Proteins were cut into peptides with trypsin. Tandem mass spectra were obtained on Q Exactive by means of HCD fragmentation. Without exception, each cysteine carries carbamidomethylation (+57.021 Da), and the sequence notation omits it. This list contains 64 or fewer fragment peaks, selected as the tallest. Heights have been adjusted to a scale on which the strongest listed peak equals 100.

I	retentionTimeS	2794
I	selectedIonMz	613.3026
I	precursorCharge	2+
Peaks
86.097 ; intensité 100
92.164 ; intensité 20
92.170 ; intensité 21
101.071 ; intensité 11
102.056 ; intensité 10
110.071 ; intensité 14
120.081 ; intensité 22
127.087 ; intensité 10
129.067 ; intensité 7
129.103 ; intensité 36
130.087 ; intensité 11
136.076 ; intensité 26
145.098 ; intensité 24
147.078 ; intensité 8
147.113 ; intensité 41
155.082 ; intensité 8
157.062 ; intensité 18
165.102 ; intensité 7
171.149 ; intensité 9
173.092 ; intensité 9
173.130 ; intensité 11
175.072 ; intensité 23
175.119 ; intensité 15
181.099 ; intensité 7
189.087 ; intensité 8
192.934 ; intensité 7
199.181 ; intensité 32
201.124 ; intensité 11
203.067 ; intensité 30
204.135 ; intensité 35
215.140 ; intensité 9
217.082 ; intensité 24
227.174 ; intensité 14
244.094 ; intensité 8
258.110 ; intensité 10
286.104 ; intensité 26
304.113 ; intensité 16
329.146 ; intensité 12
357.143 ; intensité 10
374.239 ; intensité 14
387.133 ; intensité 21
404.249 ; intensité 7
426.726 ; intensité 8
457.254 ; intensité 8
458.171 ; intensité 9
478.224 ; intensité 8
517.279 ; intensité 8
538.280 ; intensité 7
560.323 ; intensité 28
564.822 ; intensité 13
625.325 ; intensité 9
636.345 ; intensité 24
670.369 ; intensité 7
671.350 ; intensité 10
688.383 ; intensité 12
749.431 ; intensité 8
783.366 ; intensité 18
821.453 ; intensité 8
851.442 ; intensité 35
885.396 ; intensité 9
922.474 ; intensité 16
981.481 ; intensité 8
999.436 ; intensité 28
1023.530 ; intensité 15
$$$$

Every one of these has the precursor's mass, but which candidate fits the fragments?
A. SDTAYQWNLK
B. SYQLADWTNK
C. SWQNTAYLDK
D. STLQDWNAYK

It's A: SDTAYQWNLK.

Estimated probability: 0.99
Peak annotations: [(86.097, "immonium L/I"), (101.071, "immonium Q"), (129.103, "y1-H2O+"), (130.087, "y1-NH3+"), (136.076, "immonium Y"), (147.113, "y1+"), (175.072, "a2+"), (203.067, "b2+"), (286.104, "b3-H2O+"), (304.113, "b3+"), (357.143, "b4-H2O+"), (374.239, "y3+"), (560.323, "y4+"), (671.350, "y5-NH3+"), (688.383, "y5+"), (851.442, "y6+"), (922.474, "y7+"), (1023.530, "y8+")]